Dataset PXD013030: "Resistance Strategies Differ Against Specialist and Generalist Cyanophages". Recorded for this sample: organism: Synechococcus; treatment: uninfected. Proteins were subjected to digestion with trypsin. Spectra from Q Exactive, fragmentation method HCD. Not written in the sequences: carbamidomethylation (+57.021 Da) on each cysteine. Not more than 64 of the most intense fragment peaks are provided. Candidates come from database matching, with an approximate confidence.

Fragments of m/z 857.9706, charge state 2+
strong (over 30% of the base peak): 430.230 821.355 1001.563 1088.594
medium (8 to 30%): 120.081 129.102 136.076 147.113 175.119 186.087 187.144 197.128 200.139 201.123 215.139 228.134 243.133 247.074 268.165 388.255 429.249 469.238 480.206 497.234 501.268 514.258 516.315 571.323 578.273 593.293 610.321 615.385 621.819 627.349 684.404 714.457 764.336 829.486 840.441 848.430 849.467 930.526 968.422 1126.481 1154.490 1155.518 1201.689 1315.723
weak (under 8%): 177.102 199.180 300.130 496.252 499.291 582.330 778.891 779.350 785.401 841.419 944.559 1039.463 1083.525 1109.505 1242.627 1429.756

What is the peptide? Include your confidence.
LTANNLSATDVVQQLK, probability 99%

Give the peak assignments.
147.113 y1 | 388.255 y3 | 516.315 y4 | 615.385 y5 | 714.457 y6 | 829.486 y7 | 930.526 y8 | 1001.563 y9 | 1088.594 y10 | 1201.689 y11 | 1315.723 y12 | 1429.756 y13 | 215.139 b2 | 514.258 b5 | 627.349 b6 | 129.102 y1-H2O | 499.291 y4-NH3 | 197.128 b2-H2O | 268.165 b3-H2O | 496.252 b5-H2O | 497.234 b5-NH3 | 610.321 b6-NH3 | 1083.525 b11-NH3 | 187.144 a2 | 849.467 prec-NH3²⁺ | 186.087 internal AN | 200.139 internal NL-CO | 201.123 internal LS | 228.134 internal NL | 300.130 internal ANN